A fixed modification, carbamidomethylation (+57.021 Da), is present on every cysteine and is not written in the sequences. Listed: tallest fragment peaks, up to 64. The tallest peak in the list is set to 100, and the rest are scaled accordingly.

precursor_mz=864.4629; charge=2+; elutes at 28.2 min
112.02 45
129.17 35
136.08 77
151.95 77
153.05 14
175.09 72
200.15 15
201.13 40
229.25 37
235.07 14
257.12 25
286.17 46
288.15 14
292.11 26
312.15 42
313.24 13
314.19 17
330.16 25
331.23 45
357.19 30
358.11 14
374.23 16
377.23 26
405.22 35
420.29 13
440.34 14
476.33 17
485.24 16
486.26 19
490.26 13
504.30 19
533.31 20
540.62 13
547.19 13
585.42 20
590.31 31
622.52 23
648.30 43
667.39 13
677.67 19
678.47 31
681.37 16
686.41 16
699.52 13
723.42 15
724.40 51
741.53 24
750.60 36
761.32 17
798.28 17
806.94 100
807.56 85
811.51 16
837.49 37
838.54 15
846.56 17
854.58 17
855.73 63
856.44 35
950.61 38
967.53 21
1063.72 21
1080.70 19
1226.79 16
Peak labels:
Y immonium 136.08
y1 175.09
a2 201.13
b2 229.25
b3 286.17
y2-NH3 314.19
y2 331.23
b4 357.19
b5 485.24
y4 547.19
y10++ 622.52
b6 648.30
y5-NH3 667.39
y11++ 686.41
b13++ 699.52
y6-H2O 723.42
y6-NH3 724.40
y6 or y13-H2O++ 741.53
y13++ 750.60
b7 761.32
y14++ 806.94
y7 854.58
prec-H2O++ 855.73
y8 967.53
y9 1080.70
Sequences that fit:
1. DIGAQYIIIGHSERR [very strong]
Chemical formula: C75H122N24O23
Theoretical neutral mass: 1726.9115 Da
Precursor error: -0.1 ppm
Intensity explained: 47%
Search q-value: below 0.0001
Organism: Escherichia coli
Order not shown by the fragments: I9-H11, S12-E13

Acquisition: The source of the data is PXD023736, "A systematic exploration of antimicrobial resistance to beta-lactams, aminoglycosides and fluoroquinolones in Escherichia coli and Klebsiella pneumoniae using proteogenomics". Organism: Escherichia coli. The sample: material: cell pellet; medium: Mueller-Hinton II broth; time: overnight culture. Cleavage enzyme: trypsin. The measurements used Orbitrap Fusion Lumos as the mass spectrometer and HCD for fragmentation. Fragment masses are of low resolution, good to about 0.5 m/z.